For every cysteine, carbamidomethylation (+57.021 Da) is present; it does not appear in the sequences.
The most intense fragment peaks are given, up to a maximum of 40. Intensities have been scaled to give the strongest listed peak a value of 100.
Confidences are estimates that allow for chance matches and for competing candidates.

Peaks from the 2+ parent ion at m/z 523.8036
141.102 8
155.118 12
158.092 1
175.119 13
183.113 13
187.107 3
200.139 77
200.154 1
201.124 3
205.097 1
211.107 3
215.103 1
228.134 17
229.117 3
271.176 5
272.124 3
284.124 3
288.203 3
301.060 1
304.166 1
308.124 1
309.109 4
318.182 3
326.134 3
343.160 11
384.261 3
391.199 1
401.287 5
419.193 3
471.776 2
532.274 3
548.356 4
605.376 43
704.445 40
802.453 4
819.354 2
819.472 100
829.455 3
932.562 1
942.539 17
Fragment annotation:
175.119	y1 +R
288.203	y2 +I
401.287	y3 +L
548.356	y4 +F
605.376	y5 +G
704.445	y6 +V
819.472	y7 +D
932.562	y8 +I
228.134	b2 +NI
343.160	b3 +D
158.092	y1-NH3
271.176	y2-NH3
384.261	y3-NH3
802.453	y7-NH3
211.107	b2-NH3
326.134	b3-NH3
200.139	a2
187.107	int. DV-CO
201.124	int. ID-CO
205.097	int. GF
215.103	int. DV
229.117	int. ID
272.124	int. DVG
304.166	int. VGF
318.182	int. GFL
419.193	int. DVGF
Putative IDs:
1. NIDVGFLIR (confidence 99%)
Monoisotopic mass: 1045.5920 Da
Intensity explained: 83%
Bonds covered: 8 of 8
Neutral mass: 1045.593 Da
Order not fixed by the main ion series: none

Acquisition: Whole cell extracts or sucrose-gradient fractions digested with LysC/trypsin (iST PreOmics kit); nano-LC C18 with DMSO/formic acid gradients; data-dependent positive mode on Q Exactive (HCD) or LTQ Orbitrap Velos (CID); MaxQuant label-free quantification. Recorded for this sample: organism: Bdellovibrio bacteriovorus; material: cells; extract: whole cell extract; method: Q Exactive, HCD, 120 min gradient. Enzymatic digestion was performed using trypsin. Peptide fragmentation: HCD.